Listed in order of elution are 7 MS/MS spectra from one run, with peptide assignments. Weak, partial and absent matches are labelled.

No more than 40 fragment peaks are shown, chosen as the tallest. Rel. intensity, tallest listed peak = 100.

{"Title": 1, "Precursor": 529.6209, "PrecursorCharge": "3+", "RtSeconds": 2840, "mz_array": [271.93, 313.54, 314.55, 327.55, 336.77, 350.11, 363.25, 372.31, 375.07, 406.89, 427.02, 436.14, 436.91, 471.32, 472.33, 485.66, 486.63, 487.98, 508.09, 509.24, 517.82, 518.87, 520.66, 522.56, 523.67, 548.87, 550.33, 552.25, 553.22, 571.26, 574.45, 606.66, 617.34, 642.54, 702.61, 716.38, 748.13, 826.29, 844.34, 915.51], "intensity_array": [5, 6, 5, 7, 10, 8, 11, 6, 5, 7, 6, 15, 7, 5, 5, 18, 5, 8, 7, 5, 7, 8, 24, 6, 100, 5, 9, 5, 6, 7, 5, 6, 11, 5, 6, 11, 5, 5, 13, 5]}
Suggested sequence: (+229.16)-GFHTAQVELAER (near certain, 99%)
Precursor mass error: -0.4 ppm
Cleavages seen: 7 of 11
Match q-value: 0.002
Protein match: Protein Wnt-4 (WNT4, P56705)
Observed mass: 1585.841 Da
Identified fragments:
336.77 b4 2+
350.11 y6-NH3 2+ or y6-H2O 2+
363.25 b5-H2O 2+
372.31 b5 2+
375.07 y3
436.14 b6 2+
485.66 b7 2+
487.98 y4
523.67 precursor-H2O 3+
550.33 b8 2+
553.22 b3-H2O
571.26 b3
617.34 y5
716.38 y6
844.34 y7
915.51 y8

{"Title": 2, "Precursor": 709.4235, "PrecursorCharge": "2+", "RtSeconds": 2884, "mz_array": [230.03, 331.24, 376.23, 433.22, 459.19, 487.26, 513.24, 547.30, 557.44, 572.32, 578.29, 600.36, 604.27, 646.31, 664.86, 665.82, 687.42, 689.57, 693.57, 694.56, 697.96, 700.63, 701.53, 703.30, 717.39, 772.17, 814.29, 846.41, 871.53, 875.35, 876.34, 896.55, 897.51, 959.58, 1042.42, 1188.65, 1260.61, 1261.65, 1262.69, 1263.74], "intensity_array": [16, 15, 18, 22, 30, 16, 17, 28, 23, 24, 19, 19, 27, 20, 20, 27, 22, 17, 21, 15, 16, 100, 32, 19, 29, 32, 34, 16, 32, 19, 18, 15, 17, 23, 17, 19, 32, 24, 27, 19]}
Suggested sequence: (+229.16)-TQLEAVNGK(+229.16) (near certain, 99%)
Precursor mass error: -1.3 ppm
Cleavages seen: 8 of 8
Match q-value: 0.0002
Protein match: Heat shock 70 kDa protein 12B (HSPA12B, Q96MM6)
Observed mass: 1416.832 Da
Identified fragments:
331.24 b1
376.23 y1
433.22 y2
459.19 b2
547.30 y3
572.32 b3
646.31 y4
700.63 precursor-H2O 2+
717.39 y5
846.41 y6
871.53 b6
959.58 y7
1042.42 b8

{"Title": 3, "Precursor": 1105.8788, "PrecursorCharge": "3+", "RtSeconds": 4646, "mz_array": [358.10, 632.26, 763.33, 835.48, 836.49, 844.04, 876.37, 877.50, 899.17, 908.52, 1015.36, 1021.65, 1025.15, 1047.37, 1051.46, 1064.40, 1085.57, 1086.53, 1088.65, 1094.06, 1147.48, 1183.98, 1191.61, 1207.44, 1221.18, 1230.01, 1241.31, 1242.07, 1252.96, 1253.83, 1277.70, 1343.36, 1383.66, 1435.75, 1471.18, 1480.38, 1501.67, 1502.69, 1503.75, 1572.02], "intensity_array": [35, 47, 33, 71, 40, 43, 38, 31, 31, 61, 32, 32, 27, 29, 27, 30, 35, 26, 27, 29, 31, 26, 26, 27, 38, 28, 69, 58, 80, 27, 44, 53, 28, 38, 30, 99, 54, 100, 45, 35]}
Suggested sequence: (+229.16)-GAPPPGEPGLSHSGSEQPEQTGLLMGGASGGAR (very likely, 90%)
Precursor mass error: -0.2 ppm
Cleavages seen: 9 of 32
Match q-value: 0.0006
Protein match: Basal cell adhesion molecule (BCAM, P50895)
Observed mass: 3314.615 Da
Identified fragments:
358.10 b2
632.26 y8
763.33 y9
835.48 b7
836.49 b7 13C
844.04 b16 2+
876.37 y10
1064.40 y22 2+
1147.48 y13
1183.98 y25-NH3 2+ or y25-H2O 2+
1241.31 y26 2+
1501.67 y16

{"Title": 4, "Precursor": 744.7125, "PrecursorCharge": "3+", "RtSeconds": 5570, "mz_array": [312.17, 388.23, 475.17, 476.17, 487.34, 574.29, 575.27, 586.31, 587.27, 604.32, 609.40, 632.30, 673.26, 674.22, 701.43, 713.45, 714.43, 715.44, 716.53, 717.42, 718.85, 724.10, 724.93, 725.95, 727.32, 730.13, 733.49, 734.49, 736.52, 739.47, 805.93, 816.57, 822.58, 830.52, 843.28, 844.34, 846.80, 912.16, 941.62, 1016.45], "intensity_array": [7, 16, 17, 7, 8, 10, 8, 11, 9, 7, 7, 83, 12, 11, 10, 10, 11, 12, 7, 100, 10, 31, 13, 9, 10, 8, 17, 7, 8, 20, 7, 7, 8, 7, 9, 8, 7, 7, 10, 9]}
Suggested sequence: (+229.16)-SVAVGAEENMNDIVVYHR (very likely, 90%)
Precursor mass error: -2.3 ppm
Cleavages seen: 10 of 17
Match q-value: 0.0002
Protein match: KN motif and ankyrin repeat domain-containing protein 1 (KANK1, Q14678)
Observed mass: 2231.116 Da
Identified fragments:
312.17 y2
388.23 a2
475.17 y3
487.34 b3
574.29 y4
586.31 b4
609.40 b10 2+
673.26 y5
714.43 b6
724.10 b12 2+
843.28 b7

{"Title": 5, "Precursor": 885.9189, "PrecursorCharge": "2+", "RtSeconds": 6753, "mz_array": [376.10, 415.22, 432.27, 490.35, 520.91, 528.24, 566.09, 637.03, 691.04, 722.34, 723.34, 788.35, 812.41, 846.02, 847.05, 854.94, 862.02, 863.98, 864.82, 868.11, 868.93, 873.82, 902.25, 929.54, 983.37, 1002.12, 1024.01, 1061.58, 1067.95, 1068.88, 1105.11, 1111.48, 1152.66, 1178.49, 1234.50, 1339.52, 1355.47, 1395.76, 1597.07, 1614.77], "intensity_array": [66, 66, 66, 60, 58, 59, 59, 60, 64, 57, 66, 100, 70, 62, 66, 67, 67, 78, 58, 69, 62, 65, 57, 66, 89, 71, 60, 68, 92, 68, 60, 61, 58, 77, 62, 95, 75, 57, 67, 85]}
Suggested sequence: (+229.16)-WSGYMEGAVEAGER (very likely, 90%)
Precursor mass error: -0.7 ppm
Cleavages seen: 5 of 13
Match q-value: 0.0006
Observed mass: 1769.823 Da
Identified fragments:
432.27 y4
723.34 b4
788.35 y8
983.37 b6
1111.48 b8
1339.52 b10
1355.47 y13

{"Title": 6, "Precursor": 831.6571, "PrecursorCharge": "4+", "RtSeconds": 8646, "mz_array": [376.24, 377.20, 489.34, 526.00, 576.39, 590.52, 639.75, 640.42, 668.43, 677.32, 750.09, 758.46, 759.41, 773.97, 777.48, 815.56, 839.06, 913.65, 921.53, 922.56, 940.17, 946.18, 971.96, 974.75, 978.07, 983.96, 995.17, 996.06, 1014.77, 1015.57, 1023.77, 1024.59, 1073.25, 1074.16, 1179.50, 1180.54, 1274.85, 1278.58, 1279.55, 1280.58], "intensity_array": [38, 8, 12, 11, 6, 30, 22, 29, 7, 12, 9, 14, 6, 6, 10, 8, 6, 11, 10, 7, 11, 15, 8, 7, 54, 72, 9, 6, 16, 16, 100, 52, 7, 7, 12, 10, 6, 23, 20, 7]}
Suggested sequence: (+229.16)-LAEGSAYEEVPTSMMYSENDISNSIK(+229.16) (very likely, 90%)
Precursor mass error: +0.1 ppm
Cleavages seen: 13 of 25
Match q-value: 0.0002
Protein match: 1-phosphatidylinositol 4,5-bisphosphate phosphodiesterase gamma-1 (PLCG1, P19174)
Observed mass: 3322.599 Da
Identified fragments:
376.24 y1
377.20 y1 13C
489.34 y2
526.00 b8 2+
576.39 y3
590.52 b9 2+
668.43 y10 2+
750.09 y11 2+
758.46 b6
777.48 y5
815.56 y12 2+
839.06 b14-H2O 2+
913.65 b15 2+
921.53 b7
922.56 b7 13C
974.75 y15 2+
995.17 b16 2+
1023.77 y16 2+
1073.25 y17 2+
1179.50 b9
1180.54 b9 13C
1278.58 b10
1279.55 b10 13C

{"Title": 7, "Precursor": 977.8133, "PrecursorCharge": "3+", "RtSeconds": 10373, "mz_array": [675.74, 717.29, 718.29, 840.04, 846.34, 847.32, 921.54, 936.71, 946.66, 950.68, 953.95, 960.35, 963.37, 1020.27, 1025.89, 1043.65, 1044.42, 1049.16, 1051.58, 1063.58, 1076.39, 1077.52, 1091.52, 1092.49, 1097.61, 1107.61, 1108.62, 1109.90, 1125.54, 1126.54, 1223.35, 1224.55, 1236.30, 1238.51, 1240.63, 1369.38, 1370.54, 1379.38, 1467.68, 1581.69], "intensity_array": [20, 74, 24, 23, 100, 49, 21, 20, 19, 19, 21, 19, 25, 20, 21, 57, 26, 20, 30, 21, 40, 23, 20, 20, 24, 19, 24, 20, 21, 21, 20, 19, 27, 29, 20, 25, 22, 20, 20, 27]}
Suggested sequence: (+229.16)-DTTAVPYVFQDDPYLMPASSLESR (toss-up, 60%); else other (toss-up, 40%)
Observed mass: 2930.418 Da
Identified fragments:
675.74 y12 2+
717.29 b5
718.29 b5 13C
840.04 b13 2+
846.34 y8
847.32 y8 13C
921.54 b14 2+
1043.65 b16 2+
1076.39 b8
1077.52 b8 13C
1092.49 b17 2+
1379.38 b23 2+
1581.69 b12

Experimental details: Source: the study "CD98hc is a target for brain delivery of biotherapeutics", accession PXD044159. Species: Homo sapiens. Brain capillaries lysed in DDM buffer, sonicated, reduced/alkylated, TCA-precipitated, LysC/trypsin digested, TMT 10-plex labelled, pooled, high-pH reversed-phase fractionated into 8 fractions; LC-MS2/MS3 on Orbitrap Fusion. The protease used was trypsin. Acquisition: CID on Orbitrap Fusion. Fragment tolerance: 0.5 m/z.